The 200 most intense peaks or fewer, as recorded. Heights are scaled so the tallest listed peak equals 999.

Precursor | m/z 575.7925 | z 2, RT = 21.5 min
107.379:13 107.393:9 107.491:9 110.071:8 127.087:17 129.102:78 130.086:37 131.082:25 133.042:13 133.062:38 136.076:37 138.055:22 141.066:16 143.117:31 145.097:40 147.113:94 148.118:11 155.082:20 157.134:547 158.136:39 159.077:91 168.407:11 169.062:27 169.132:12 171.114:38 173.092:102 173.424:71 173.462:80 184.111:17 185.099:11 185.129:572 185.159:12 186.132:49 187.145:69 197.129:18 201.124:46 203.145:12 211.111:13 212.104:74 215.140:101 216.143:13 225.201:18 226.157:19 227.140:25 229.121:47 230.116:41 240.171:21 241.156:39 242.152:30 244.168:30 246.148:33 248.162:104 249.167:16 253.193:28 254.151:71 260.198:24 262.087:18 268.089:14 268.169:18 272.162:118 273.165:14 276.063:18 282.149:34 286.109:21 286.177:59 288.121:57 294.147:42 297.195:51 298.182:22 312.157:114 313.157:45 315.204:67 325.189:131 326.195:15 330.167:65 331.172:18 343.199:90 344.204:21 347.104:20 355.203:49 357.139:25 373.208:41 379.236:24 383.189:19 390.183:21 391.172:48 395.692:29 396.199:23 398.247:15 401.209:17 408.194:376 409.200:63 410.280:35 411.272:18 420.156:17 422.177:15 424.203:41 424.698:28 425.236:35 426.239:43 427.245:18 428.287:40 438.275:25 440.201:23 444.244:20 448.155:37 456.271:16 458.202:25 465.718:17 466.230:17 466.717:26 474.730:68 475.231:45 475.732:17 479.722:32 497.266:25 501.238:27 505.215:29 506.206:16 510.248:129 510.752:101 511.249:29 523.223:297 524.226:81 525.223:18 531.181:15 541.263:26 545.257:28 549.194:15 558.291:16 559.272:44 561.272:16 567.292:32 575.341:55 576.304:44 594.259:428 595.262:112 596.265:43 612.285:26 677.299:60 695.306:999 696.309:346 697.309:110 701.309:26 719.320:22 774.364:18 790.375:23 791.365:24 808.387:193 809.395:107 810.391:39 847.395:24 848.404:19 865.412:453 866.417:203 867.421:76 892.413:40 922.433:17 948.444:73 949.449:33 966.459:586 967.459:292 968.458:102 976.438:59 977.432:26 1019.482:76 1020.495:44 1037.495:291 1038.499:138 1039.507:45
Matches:
* IATGLTADC(+57.02)TK, probability 0.99
Mods: carbamidomethylation on C9
Formula: C47H83N13O18S
Theoretical neutral mass: 1149.5700 Da
Matched intensity: 79%
Backbone bonds with an ion: 10 of 10
Source protein: Electron transfer flavoprotein FAD-binding domain protein (etfA, D5RDU7)
Residues: 171-181
Taxon: Fusobacterium nucleatum
Precursor neutral mass: 1149.570 Da
Residues the ladder does not order: none
Fragment assignments:
y1-H2O	129.102
y1-NH3	130.086
int. TG-CO	131.082
imm C(cam)	133.042
int. TG-H2O	141.066
int. GL-CO	143.117
int. AT-CO	145.097
y1	147.113
y1 13C	148.118
int. AT-H2O	155.082
a2	157.134
a2 13C	158.136
int. TG	159.077
int. GL	171.114
int. AT	173.092
b2	185.129
b2 13C	186.132
int. LT-CO	187.145
int. LT-H2O	197.129
int. ATG-H2O	212.104
int. LT	215.140
int. LT 13C	216.143
int. ATG	230.116
y2	248.162
y2 13C	249.167
int. TGL-H2O	254.151
int. C(+57.02)T	262.087
b3-H2O	268.169
int. TGL	272.162
int. TGL 13C	273.165
b3	286.177
int. TAD	288.121
a4	315.204
b4-H2O	325.189
b4-H2O 13C	326.195
b4	343.199
b4 13C	344.204
int. ADC(+57.02)	347.104
int. TGLT	373.208
y3-H2O	390.183
y3-NH3	391.172
y7-H2O^2	395.692
y3	408.194
y3 13C	409.200
y8-H2O^2	424.203
y8-NH3^2	424.698
b5-H2O	438.275
int. TADC(+57.02)	448.155
y9-H2O^2	474.730
y9-H2O^2 13C	475.231
y9-H2O^2 13C2	475.732
y4-H2O	505.215
y10-H2O^2	510.248
y10-H2O^2 13C	510.752
y10-H2O^2 13C2	511.249
y4	523.223
y4 13C	524.226
y5	594.259
y5 13C	595.262
y5 13C2	596.265
y6-H2O	677.299
y6	695.306
y6 13C	696.309
y6 13C2	697.309
y7-H2O	790.375
y7-NH3	791.365
y7	808.387
y7 13C	809.395
y7 13C2	810.391
y8-H2O	847.395
y8-H2O 13C	848.404
y8	865.412
y8 13C	866.417
y8 13C2	867.421
y9-H2O	948.444
y9-H2O 13C	949.449
y9	966.459
y9 13C	967.459
y9 13C2	968.458
y10-H2O	1019.482
y10	1037.495
y10 13C	1038.499
y10 13C2	1039.507

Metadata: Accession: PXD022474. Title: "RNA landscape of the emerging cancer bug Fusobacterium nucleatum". Taxon: Fusobacterium nucleatum subsp. nucleatum ATCC 23726. Experimental condition: strain: ATCC 23726. Protease: trypsin. Mass spectrometer: Orbitrap Fusion. Fragmentation method: HCD.